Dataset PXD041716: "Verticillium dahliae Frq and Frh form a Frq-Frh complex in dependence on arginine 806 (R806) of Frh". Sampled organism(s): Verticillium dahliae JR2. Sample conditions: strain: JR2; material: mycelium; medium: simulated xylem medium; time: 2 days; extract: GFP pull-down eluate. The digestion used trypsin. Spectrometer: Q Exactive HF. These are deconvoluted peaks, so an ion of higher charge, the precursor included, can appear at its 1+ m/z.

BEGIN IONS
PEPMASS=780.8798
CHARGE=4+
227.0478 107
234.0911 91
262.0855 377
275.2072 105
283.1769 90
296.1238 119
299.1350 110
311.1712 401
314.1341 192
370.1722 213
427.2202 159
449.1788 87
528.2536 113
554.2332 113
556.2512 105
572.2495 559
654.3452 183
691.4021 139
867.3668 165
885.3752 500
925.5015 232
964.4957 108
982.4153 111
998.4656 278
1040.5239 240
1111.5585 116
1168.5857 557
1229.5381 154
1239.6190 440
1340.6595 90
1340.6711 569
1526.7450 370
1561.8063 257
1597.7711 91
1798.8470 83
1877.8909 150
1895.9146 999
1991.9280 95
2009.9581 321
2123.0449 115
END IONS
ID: TC[Carbamidomethyl]PNVPSELLNPSNAWTAGADSFSTEVKK [confident, 99%]
Chemical formula: C135H210N36O47S
Error: +1.0 ppm
Intensity explained: 88%
Backbone bonds with an ion: 17 of 28
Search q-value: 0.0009
Neutral mass: 3119.490 Da
Residues the ladder does not order: T1-C2, P3-V5, P6-E8, S13-N14, S22-F23, S24-V27
Peak annotations: y2 275.21, y6 691.40, y8 925.50, y9 1040.52, y11 1168.59, y12 1239.62, y13 1340.67, y14 1526.75, y15 1597.77, y17 1798.85, y18 1895.91, y20 2123.04, b2 262.09, b5 572.25, b8 885.38, b9 998.47, b10 1111.56, b19 2009.96, y18-H2O 1877.89, b5-H2O 554.23, b8-H2O 867.37, b19-H2O 1991.93, a2 234.09, int PSE-H2O 296.12, int NPS 299.14, int PNV 311.17, int PSE 314.13, int PSNA 370.17, int PSEL 427.22, int PSNAW 556.25, int PSELLN 654.35